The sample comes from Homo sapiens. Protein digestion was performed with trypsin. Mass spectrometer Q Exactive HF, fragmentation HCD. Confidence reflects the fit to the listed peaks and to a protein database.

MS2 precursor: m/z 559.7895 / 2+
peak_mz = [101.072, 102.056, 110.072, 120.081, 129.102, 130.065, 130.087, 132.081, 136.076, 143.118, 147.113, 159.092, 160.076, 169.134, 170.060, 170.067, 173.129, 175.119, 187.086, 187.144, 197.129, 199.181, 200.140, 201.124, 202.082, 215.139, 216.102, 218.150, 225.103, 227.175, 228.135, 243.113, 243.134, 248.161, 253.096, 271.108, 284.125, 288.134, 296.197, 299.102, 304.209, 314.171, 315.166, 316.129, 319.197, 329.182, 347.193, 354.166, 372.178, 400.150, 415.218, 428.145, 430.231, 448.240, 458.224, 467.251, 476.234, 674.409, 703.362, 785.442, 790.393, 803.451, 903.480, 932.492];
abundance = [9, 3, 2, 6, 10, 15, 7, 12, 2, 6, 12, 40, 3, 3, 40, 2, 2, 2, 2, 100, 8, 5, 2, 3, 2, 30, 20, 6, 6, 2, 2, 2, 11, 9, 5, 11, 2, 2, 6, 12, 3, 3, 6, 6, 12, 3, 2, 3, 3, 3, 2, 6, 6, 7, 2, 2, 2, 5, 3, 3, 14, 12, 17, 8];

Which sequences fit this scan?
1. WEELLEATK (prob. 0.99)

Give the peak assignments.
159.092 W immonium, 147.113 y(1), 319.197 y(3), 803.451 y(7), 129.102 y(1)-H2O, 248.161 y(2), 932.492 y(8), 130.087 y(1)-NH3, 448.240 y(4), 316.129 b(2), 430.231 y(4)-H2O, 674.409 y(6), 102.056 E immonium, 372.178 int. EEL, 785.442 y(7)-H2O, 354.166 int. EEL-H2O, 314.171 int. LEA, 288.134 a(2), 415.218 int. LEAT